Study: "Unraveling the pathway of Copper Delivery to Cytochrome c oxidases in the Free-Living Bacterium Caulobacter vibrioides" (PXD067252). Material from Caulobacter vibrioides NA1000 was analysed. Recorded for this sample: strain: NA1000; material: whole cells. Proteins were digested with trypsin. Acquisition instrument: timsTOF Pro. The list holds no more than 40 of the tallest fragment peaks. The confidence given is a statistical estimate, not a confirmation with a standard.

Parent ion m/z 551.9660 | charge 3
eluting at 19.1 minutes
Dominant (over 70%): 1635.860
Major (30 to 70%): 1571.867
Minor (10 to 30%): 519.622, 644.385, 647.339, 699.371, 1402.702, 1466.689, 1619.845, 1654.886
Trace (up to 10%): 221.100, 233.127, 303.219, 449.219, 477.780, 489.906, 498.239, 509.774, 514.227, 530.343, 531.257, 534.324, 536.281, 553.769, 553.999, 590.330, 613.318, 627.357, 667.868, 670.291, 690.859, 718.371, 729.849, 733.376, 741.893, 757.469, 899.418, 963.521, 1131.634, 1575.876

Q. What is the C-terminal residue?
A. Arginine, symbol R.

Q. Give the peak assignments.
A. 530.343 y4; 644.385 y5; 757.469 y6; 509.774 y8++; 1131.634 y9; 699.371 y11++; 449.219 b7++; 627.357 y5-NH3; 477.780 y8-CH4SO++; 690.859 y11-NH3++

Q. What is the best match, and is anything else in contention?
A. QKEHLNM[+15.9949]LNNLKR
Estimated confidence: near certain, 99%
Alternatives: none found